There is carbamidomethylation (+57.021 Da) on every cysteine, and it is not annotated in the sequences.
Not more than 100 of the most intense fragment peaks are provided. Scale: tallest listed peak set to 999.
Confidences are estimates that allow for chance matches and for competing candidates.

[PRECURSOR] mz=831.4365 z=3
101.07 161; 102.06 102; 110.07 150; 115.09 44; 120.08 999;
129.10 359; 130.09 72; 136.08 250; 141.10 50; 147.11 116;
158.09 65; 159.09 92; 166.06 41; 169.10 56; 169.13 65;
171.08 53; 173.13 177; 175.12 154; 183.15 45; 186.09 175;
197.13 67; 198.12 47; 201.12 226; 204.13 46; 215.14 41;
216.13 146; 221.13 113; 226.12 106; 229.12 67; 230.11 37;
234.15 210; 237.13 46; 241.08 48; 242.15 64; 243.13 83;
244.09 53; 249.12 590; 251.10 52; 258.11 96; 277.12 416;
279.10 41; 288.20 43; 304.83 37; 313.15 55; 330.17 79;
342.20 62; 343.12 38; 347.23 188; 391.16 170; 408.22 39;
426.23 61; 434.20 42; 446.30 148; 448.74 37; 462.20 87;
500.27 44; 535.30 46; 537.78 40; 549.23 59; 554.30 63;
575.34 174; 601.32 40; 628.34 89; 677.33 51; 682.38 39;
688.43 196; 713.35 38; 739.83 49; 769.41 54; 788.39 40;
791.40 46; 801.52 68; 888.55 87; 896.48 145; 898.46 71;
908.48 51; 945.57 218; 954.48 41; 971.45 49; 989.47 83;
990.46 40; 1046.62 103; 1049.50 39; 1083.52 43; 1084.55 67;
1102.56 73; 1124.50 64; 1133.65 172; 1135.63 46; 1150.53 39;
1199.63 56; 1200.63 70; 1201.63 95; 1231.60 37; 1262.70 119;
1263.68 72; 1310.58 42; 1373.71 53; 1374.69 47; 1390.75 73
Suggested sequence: FENASKPQSIQESTGSIIEVLSK (confident)
Mods: none; Elemental formula: C108H178N28O39; Calculated monoisotopic mass: 2491.2806 Da; Backbone bonds with an ion: 19 of 22; Protein: Peroxisomal multifunctional enzyme type 2 (HSD17B4, P51659); Position in protein: 279-301; Measured neutral mass: 2491.288 Da; Order not shown by the fragments: F1-E2, P7-S9
Ion assignments: 101.07 imm. Q | 102.06 imm. E | 120.08 imm. F | 129.10 y1-H2O | 130.09 y1-NH3 | 147.11 y1 | 158.09 int(NA-CO) | 173.13 int(SI-CO) | 186.09 int(NA) | 198.12 int(PQ-CO) | 201.12 int(SI) | 215.14 y4-NH3++ | 216.13 y2-H2O | 226.12 int(PQ) | 229.12 int(EV) | 230.11 int(QE-CO) | 234.15 y2 | 242.15 int(IQ) | 243.13 int(IE) | 244.09 int(EN) | 249.12 a2 | 258.11 int(QE) | 277.12 b2 | 313.15 int(PQS) | 330.17 b6-H2O++ | 342.20 int(IEV) | 347.23 y3 | 391.16 b3 | 426.23 int(PQSI) | 434.20 a4 | 446.30 y4 | 462.20 b4 | 549.23 b5 | 554.30 int(PQSIQ) | 575.34 y5 | 677.33 b6 | 688.43 y6 | 801.52 y7 | 888.55 y8 | 908.48 y17++ | 945.57 y9 | 971.45 b9-H2O | 989.47 b9 | 1046.62 y10 | 1084.55 b10-H2O | 1102.56 b10 | 1133.65 y11 | 1262.70 y12 | 1373.71 y13-NH3 | 1390.75 y13

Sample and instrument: Source species: Homo sapiens. Triton X-100/TBS protein extraction, ProteoMiner low-abundance protein enrichment, tryptic digestion, peptide fractionation; LC-MS/MS on Q Exactive HF with PRM verification. The sample: material: liver tissue; method: LC-MS/MS, Q Exactive HF. These are HCD spectra.